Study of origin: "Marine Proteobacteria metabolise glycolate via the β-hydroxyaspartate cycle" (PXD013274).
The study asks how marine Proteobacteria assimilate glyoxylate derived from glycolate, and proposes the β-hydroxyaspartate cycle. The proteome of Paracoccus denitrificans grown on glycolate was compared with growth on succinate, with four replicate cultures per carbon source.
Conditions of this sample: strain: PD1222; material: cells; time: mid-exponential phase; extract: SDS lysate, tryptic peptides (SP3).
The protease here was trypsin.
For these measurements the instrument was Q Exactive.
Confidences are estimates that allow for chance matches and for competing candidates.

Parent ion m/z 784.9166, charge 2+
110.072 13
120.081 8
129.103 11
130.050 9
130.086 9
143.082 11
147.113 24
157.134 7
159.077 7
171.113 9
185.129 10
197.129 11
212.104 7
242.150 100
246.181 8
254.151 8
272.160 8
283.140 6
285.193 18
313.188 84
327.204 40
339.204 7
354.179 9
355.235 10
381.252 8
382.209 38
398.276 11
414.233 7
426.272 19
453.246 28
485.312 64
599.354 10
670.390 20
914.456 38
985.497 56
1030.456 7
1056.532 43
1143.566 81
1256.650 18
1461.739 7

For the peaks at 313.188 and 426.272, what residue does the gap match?
Here the gap is 113.084, a match for leucine or isoleucine (L/I) with its residue mass of 113.084.

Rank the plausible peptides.
#1 AAVALSAAEDANPAAVK | very strong, 99%

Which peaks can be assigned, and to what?
y1-H2O+ = 129.103, y1-NH3+ = 130.086, b2+ = 143.082, y1+ = 147.113, int. AL-CO = 157.134, int. SA = 159.077, int. AV = 171.113, int. AL = 185.129, int. NP = 212.104, b3+ = 242.150, y2+ = 246.181, int. ALS-H2O = 254.151, int. ALS = 272.160, int. ANP = 283.140, a4+ = 285.193, b4+ = 313.188, int. PAAV = 339.204, int. ANPA = 354.179, int. AVAL = 355.235, a5+ = 398.276, b5+ = 426.272, y5+ = 485.312, y6+ = 599.354, y7+ = 670.390, y9+ = 914.456, y10+ = 985.497, y11+ = 1056.532, y12+ = 1143.566, y13+ = 1256.650

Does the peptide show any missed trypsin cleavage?
No.

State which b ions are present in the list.
b2, b3, b4 and b5.

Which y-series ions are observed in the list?
y1, y2, y5, y6, y7, y9, y10, y11, y12 and y13.

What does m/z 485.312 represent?
Peak at m/z 485.312, assigned y5+: the last 5 residues (PAAVK), charge 1+.